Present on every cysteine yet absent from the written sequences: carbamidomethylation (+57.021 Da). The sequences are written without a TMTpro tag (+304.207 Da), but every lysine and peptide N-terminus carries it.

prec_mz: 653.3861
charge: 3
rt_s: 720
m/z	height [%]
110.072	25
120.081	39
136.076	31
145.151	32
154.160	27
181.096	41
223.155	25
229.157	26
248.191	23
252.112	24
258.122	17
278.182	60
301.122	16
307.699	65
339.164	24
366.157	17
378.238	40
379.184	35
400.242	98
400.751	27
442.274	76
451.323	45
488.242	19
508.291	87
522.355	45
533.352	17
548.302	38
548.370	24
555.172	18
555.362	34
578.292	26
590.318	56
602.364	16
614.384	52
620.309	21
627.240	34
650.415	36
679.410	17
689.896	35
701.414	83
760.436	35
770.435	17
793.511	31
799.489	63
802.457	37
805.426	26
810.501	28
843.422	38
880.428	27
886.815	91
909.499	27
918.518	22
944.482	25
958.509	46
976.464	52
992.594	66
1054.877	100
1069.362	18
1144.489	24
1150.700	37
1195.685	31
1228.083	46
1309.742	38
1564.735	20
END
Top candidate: HLMLPFITSYK
Assignment confidence: very strong
Other candidates: -
Explained intensity: 29% | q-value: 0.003 | Protein: Erlin-2 (ERLIN2, O94905) | Protein positions: 50-60 | Taxon: Homo sapiens | Neutral mass: 1957.136 Da
Ions assigned: imm. H at 110.072 | imm. F at 120.081 | imm. Y at 136.076 | b2(2+) at 278.182 | y2(2+) at 307.699 | b4(2+) at 400.242 | b1 at 442.274 | y1 at 451.323 | b2 at 555.362 | y2 at 614.384 | y3 at 701.414 | b4 at 799.489 | y4 at 802.457

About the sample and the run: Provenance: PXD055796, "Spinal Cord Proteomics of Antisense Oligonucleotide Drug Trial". Sample origin: Homo sapiens. Recorded for this sample: run type: fraction series; material: spinal cord tissue; extract: high-pH reversed-phase peptide fraction; fraction: 60. Proteins were digested with trypsin. Note that the data were acquired on Orbitrap Astral with HCD fragmentation.